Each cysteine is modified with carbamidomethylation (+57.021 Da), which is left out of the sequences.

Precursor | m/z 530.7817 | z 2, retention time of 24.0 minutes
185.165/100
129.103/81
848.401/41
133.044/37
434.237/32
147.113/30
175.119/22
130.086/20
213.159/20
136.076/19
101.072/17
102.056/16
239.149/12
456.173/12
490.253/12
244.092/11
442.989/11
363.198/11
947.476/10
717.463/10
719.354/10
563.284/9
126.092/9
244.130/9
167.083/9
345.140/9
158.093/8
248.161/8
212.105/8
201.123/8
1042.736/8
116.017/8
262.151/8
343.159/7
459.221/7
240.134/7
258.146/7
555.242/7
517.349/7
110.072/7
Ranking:
#1 LVETQDVEK, probability 99%
Calculated mass: 1059.5448 Da; Mass error: +3.8 ppm; Explained intensity: 56%; Bonds covered: 5 of 8; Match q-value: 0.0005; Precursor neutral mass: 1059.549 Da; Order not fixed by the main ion series: T4-Q5, D6-E8
Ion assignments: 101.072 is immonium Q | 102.056 is immonium E | 129.103 is y1-H2O | 130.086 is y1-NH3 | 147.113 is y1 | 185.165 is a2 | 213.159 is b2 | 258.146 is y2-H2O | 343.159 is internal QDV | 345.140 is internal TQD | 490.253 is y4 | 719.354 is y6 | 848.401 is y7 | 947.476 is y8

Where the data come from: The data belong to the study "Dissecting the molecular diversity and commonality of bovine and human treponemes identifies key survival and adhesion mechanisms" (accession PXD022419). The proteins underwent trypsin digestion. Measured on Q Exactive.